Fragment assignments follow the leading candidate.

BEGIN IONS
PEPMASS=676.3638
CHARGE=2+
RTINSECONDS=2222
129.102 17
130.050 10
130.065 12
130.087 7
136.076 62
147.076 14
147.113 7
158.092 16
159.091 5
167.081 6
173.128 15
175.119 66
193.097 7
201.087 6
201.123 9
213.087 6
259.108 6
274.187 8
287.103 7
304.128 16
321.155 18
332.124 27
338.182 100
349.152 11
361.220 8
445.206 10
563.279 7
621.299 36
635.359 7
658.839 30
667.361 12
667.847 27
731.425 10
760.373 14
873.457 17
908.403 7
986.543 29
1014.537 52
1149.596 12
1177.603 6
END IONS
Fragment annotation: 175.12 y1; 338.18 y2; 621.30 y5; 349.15 b2; 731.43 b5; 1014.54 b8; 1177.60 b9; 760.37 y6-NH3; 873.46 y7-NH3; 986.54 y8-NH3; 1149.60 y9-NH3; 332.12 b2-NH3; 445.21 b3-NH3; 158.09 a1; 321.16 a2; 667.85 precursor-NH3++; 136.08 imm. Y
Best candidate: [Carbamidomethyl]-QYLLRPGEYR 0.35
Precursor neutral mass: 1350.713 Da

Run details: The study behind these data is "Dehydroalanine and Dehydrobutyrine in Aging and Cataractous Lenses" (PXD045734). The origin of the sample is Homo sapiens. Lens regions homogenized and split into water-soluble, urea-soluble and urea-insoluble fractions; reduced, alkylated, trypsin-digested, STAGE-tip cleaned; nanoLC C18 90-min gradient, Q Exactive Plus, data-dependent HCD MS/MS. Experimental condition: material: lens fiber cells; extract: urea-insoluble fraction; lens region: inner nucleus. Digested with trypsin. Which fragmentation method? HCD.